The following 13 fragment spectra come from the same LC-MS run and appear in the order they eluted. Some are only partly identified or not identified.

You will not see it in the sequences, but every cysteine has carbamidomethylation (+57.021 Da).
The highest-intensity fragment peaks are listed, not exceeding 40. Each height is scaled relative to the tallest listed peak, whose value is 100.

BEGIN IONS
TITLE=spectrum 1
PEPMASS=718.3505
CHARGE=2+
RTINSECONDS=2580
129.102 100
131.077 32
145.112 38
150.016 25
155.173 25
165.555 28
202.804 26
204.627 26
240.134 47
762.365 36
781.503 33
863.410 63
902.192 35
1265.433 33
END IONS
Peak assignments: y1-H2O = 129.102, y9 = 863.410, b2-H2O = 240.134, y8 = 762.365
Possible sequences:
  KEDTVTADDVSGAK (0.60)

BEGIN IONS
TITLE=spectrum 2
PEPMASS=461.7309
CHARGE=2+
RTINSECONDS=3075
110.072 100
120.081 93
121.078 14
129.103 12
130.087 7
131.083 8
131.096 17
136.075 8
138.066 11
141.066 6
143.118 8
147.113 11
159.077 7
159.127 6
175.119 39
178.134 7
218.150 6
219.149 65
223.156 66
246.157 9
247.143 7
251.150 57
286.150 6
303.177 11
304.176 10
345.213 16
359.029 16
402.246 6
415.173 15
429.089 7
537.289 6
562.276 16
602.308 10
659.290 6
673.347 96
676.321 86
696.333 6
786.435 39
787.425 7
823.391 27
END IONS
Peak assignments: imm F = 120.081, y5 = 676.321, a2 = 219.149, y1 = 175.119, y6 = 823.391, y4 = 562.276, y2 = 303.177, b2 = 247.143, y3 = 402.246, y2-NH3 = 286.150, y5-NH3 = 659.290
Possible sequences:
  VFNCVQR (0.99)
Bonds covered: 6 of 6
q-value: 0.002

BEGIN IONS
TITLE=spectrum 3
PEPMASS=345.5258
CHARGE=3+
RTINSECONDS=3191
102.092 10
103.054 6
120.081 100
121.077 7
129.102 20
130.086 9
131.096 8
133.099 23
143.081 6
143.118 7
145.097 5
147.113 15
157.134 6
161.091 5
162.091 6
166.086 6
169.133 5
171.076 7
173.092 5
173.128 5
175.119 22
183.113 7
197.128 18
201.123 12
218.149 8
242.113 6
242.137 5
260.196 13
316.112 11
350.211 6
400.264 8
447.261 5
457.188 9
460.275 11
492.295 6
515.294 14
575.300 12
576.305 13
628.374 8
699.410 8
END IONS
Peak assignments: imm F = 120.081, y1 = 175.119, y4 = 515.294, y6 = 699.410, y5 = 628.374, y3 = 400.264, y6(2+) = 350.211
Possible sequences:
  FSTAIDKPR (0.85)
Bonds covered: 5 of 8
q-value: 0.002

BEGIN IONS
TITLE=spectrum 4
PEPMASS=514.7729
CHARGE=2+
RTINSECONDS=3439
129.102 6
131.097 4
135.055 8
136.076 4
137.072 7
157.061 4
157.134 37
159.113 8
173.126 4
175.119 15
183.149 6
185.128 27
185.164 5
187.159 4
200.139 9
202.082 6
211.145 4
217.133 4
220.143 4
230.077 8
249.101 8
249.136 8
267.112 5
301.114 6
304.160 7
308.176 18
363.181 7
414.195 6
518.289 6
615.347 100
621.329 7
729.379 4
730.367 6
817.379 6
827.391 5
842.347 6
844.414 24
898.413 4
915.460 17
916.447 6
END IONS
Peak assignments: a2 = 157.134, b2 = 185.128, y7 = 844.414, y1 = 175.119, y2 = 304.160, y7-NH3(2+) = 414.195, y6 = 730.367, y7-NH3 = 827.391
Possible sequences:
  AINIESPER (0.60)

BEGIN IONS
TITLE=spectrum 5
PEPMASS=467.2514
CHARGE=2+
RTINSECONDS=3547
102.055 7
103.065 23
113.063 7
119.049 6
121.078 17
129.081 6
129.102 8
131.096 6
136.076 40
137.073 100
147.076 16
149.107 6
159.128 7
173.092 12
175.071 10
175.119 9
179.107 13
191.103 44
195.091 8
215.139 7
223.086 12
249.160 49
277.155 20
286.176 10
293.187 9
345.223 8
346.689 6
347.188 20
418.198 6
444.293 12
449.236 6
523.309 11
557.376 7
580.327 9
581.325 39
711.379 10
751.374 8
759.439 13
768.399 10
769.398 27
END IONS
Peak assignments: a2 = 147.076, y7 = 759.439, b2 = 175.071, y1 = 175.119, b4 = 418.198
Possible sequences:
  SSSRRGGAR (0.30)
  SSSAVDVLR (0.10)
The evidence is split between these peptides.

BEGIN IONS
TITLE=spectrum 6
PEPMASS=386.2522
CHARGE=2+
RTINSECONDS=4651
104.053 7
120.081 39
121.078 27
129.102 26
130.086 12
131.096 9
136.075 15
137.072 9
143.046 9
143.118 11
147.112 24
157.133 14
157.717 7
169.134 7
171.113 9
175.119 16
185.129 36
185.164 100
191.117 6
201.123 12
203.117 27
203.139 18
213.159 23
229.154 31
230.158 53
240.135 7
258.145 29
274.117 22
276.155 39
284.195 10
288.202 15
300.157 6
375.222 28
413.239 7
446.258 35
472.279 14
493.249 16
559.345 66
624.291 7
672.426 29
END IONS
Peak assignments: a2 = 185.164, y5 = 559.345, y2 = 276.155, int(IA) = 185.129, y4 = 446.258, y2-H2O = 258.145, y6 = 672.426, y3 = 375.222, y1-H2O = 129.102, y1 = 147.112, b2 = 213.159, int(IA-CO) = 157.133, y1-NH3 = 130.086, int(AV-CO) = 143.118, int(IAV) = 284.195, int(AV) = 171.113, int(IAVE) = 413.239, int(AVE) = 300.157
Possible sequences:
  VLIAVEK (0.90)
  VLLAVEK (0.05)
Leucine and isoleucine cannot be told apart here.
Bonds covered: 6 of 6

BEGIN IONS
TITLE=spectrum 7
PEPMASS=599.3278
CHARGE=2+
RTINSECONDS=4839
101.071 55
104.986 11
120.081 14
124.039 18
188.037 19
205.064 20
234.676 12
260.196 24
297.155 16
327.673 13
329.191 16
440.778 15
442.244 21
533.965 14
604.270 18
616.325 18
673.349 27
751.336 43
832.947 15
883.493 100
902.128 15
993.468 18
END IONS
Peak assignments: y9 = 883.493, imm Q = 101.071, y7 = 673.349, y2 = 260.196, y9(2+) = 442.244, y6 = 616.325, b3-H2O = 297.155
Possible sequences:
  VSQPLGPSGDLK (0.90)
Bonds covered: 4 of 11
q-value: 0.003

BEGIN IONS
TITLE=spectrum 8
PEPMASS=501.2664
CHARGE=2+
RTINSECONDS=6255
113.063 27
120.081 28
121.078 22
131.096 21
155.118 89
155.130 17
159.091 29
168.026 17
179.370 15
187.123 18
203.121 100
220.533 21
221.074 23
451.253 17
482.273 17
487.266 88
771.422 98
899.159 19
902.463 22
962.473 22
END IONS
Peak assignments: a2 = 203.121, y7 = 771.422, y4 = 487.266, imm W = 159.091, y8 = 902.463
Possible sequences:
  VMANVPGWK (0.75)

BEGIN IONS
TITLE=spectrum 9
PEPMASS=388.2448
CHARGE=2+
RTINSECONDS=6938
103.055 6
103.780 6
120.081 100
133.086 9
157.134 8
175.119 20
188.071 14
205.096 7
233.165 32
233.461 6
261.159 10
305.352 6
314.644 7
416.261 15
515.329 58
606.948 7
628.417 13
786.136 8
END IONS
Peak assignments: imm F = 120.081, y5 = 515.329, a2 = 233.165, y1 = 175.119, y6 = 628.417, b2 = 261.159
Possible sequences:
  FLLLGGR (0.60)

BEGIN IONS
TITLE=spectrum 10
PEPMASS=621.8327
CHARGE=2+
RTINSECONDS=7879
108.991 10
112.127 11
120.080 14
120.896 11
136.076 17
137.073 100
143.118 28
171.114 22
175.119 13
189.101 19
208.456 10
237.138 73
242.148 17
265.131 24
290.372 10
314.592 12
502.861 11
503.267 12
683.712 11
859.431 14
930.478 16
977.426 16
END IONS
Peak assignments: a2 = 143.118, b2 = 171.114, b3 = 242.148, y8 = 930.478, y7 = 859.431, y1 = 175.119, y4 = 503.267
Possible sequences:
  GIAAADQLWAAR (0.95)
Bonds covered: 6 of 11
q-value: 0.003

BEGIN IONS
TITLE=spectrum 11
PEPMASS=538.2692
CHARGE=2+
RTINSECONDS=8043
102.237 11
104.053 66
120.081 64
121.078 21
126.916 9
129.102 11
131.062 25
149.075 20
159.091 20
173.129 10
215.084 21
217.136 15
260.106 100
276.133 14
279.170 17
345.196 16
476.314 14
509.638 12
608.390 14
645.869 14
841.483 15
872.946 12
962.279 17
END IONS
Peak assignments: nothing assigned
Possible sequences: not identified

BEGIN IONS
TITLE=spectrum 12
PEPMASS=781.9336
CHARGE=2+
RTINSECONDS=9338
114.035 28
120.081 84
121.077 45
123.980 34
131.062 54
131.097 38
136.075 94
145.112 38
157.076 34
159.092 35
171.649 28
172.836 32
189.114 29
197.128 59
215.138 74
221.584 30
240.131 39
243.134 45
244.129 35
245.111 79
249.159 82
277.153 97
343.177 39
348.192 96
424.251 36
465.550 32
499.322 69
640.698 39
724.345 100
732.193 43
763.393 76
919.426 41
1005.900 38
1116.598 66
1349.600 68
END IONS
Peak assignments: b2 = 277.153, b3 = 348.192, imm Y = 136.075, imm F = 120.081, a2 = 249.159, y5 = 499.322, y10 = 1116.598
Possible sequences:
  IYAVFDNQLPAALK (0.75)

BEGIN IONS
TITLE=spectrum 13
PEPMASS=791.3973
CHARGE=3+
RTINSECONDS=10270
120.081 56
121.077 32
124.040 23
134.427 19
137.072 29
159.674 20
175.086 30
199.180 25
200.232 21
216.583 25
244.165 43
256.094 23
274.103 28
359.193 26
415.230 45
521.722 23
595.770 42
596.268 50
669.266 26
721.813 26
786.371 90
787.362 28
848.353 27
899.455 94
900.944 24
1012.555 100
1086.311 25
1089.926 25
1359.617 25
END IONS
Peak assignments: nothing assigned
Possible sequences: no confident match

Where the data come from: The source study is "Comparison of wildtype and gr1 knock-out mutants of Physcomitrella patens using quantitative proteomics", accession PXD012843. The biological source of the sample is Physcomitrium patens. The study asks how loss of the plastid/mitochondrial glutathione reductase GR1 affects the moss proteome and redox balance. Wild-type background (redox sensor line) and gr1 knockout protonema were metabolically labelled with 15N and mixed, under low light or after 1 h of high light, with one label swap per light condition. Recorded for this sample: material: protonema; treatment: high light; time: 1 h; mixed genotypes: wild type background (plastid roGFP2 sensor line) and gr1 knockout. Peptides were produced with trypsin as the protease. Instrument and fragmentation method: Q Exactive, HCD.